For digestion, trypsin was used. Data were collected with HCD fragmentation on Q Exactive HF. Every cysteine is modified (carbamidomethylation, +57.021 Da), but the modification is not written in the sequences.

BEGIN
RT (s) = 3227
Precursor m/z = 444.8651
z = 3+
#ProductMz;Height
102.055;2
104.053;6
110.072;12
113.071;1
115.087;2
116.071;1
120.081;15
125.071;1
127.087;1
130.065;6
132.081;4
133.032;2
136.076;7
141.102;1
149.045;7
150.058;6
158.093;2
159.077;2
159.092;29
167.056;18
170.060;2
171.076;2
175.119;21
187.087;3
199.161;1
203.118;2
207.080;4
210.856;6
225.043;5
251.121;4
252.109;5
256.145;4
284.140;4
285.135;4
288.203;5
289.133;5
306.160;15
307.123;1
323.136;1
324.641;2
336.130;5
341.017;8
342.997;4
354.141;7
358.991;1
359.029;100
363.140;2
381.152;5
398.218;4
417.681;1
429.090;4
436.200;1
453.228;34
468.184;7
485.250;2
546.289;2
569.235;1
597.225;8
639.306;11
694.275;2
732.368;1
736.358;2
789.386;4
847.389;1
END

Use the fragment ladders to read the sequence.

With m/z 444.8651 and charge 3+, the precursor has a neutral mass of 1331.573 Da.

We read the y series from the C-terminus, starting from water plus a proton (19.018):
y1 175.119: +156.101 = R
y2 306.160: +131.041 = M
y3 453.228: +147.068 = F
y4 639.306: +186.078 = W
y5 736.358: +97.052 = P
Subtracting the last y ion from MH+: 596.22 = residues left unassigned

b ladder (N-terminus first), start = proton (1.007):
b 354.141: +353.134 = residues left unassigned
b 468.184: +114.043 = N
b 597.225: +129.041 = E
b 694.275: +97.050 = P

Reading, N- to C-terminus: {353.134}NEPWFMR (unresolved stretches are given as masses).

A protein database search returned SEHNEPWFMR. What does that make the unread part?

353.134 Da is SEH, whose residues add up to 353.134.
Whole peptide: calculated 1331.572 Da, measured 1331.573.

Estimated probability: 99%
Assigned peaks: 175.119 = y1 +R; 306.160 = y2 +M; 453.228 = y3 +F; 639.306 = y4 +W; 736.358 = y5 +P; 354.141 = b3 +SEH; 468.184 = b4 +N; 597.225 = b5 +E; 694.275 = b6 +P; 158.093 = y1-NH3; 289.133 = y2-NH3; 436.200 = y3-NH3; 847.389 = y6-H2O; 336.130 = b3-H2O; 569.235 = a5; 252.109 = int. HN; 256.145 = int. PW-CO; 284.140 = int. PW; 363.140 = int. EHN-H2O; 381.152 = int. EHN; 102.055 = immonium E; 104.053 = immonium M; 110.072 = immonium H; 120.081 = immonium F; 159.092 = immonium W